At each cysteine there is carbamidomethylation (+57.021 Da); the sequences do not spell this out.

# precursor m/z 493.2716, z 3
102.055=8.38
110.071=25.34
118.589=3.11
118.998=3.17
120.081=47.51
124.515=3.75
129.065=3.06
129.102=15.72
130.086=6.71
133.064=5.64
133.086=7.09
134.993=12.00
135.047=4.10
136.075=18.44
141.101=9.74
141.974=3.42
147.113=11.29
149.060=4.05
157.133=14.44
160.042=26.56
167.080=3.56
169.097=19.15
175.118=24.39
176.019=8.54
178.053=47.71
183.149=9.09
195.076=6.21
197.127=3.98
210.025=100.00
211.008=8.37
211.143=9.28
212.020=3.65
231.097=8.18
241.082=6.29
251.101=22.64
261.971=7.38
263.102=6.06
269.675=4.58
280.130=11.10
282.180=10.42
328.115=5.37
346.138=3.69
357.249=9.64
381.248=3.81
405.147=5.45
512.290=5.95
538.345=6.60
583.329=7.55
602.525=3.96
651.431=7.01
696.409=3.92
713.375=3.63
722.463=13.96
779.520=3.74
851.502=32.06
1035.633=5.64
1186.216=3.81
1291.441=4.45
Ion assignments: 102.055 (a1); 110.071 (H immonium); 175.118 (y1); 231.097 (a2); 241.082 (b2-18); 269.675 (y4^2+); 282.180 (internal PAI); 328.115 (b3-18); 538.345 (y4); 651.431 (y5); 722.463 (y6); 851.502 (y7); 1035.633 (y9)
Leading candidate: EESPAIEAIHLLR, probability 99%
Modified residues: none | Theoretical neutral mass: 1476.7936 Da | Error: -0.5 ppm | Bonds covered: 6 of 12 | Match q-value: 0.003 | Protein: Delta-aminolevulinic acid dehydratase (ALAD, P13716) | Location: 97-109 | Measured neutral mass: 1476.793 Da

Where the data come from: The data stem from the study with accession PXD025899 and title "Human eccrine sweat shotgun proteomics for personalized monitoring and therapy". The sample was taken from Homo sapiens. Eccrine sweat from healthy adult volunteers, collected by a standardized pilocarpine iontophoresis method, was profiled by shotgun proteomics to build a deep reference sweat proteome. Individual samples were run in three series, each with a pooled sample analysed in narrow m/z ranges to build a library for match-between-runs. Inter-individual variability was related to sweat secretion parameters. Recorded for this sample: material: eccrine sweat; clinical group: healthy. The proteins underwent trypsin digestion. The measurements were made on Q Exactive Plus. Charge deconvolution was applied to those fragments whose charge was readable.